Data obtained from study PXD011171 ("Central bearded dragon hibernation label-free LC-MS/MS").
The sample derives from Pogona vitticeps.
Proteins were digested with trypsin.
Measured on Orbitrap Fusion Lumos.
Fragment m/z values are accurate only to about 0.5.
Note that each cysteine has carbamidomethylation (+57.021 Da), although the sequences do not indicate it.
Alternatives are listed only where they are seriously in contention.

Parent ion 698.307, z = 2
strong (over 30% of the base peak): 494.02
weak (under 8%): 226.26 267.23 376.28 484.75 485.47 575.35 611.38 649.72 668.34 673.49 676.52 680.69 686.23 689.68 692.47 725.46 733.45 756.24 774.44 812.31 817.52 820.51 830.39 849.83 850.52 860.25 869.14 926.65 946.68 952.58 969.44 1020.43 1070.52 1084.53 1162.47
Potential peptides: {"MYDPRGGQDNSR": 0.90}
Modifications: none; Formula: C55H86N20O21S; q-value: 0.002; Organism: Pogona vitticeps; Measured neutral mass: 1394.599 Da
Assigned peaks: 376.28 is y3 | 494.02 is y9^2 | 611.38 is b11^2 | 689.68 is precursor-H2O^2 | 733.45 is y7 | 969.44 is y9-NH3 | 1020.43 is b9